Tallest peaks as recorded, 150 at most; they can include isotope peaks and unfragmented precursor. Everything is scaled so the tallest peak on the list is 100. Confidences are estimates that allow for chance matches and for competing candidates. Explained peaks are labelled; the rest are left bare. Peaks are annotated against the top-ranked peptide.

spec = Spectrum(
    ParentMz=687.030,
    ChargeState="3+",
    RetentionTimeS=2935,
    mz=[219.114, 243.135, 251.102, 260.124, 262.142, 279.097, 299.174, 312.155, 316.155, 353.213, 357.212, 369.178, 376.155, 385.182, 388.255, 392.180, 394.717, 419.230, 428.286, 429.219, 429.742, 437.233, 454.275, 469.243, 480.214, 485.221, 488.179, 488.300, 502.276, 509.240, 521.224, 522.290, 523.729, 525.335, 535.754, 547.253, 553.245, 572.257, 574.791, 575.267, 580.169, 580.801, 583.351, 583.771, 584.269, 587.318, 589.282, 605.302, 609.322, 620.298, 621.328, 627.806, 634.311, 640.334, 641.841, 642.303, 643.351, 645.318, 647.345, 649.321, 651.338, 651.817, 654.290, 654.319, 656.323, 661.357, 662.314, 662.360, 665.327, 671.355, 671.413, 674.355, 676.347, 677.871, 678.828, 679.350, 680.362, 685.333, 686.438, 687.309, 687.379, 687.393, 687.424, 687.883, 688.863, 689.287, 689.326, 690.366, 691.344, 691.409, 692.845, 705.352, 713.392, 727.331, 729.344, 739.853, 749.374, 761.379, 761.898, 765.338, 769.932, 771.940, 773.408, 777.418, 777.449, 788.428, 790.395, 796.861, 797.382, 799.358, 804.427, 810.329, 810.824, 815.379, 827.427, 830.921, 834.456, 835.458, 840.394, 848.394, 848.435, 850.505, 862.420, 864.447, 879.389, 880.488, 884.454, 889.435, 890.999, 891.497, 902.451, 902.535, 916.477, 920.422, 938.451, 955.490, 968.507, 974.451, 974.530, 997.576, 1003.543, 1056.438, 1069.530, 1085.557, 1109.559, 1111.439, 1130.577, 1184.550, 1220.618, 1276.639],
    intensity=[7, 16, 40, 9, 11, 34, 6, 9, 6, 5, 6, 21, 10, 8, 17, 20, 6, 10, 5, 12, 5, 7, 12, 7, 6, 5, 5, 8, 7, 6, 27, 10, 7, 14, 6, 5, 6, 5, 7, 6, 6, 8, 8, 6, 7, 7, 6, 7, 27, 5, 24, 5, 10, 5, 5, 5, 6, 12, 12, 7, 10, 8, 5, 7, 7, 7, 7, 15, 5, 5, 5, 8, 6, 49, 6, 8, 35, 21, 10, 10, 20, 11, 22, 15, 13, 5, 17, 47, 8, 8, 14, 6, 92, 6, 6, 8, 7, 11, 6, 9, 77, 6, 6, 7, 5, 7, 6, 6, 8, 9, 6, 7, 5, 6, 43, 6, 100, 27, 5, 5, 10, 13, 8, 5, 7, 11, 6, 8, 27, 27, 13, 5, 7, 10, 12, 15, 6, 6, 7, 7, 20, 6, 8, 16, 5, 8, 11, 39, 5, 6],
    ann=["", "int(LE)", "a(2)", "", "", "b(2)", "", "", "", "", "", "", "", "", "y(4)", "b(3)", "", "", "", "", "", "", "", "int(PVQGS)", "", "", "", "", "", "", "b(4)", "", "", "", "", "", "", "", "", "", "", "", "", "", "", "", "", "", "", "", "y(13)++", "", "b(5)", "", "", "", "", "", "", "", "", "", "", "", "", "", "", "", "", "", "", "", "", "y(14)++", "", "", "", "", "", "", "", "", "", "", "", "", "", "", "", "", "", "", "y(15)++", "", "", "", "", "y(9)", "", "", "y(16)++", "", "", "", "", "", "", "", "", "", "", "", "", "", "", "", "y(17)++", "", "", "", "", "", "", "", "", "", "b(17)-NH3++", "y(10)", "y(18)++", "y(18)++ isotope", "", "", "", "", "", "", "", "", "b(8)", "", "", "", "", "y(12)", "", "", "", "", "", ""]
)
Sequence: DYLEIALRPVQGSGGDIGAK
Match probability: 0.99
Mods: none | Elemental formula: C90H147N25O30 | Calculated monoisotopic mass: 2058.0746 Da | Explained intensity: 33% | Cleavages seen: 10 of 19 | Residues the ladder does not order: D1-Y2, P9-V10, G12-D16, I17-K20

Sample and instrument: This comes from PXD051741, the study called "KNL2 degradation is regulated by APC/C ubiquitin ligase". Sample source (organism): Arabidopsis thaliana. Sample details: extract: IgG bead affinity purification, in-gel tryptic digest. Digestion of the proteins employed trypsin. The data come from maXis.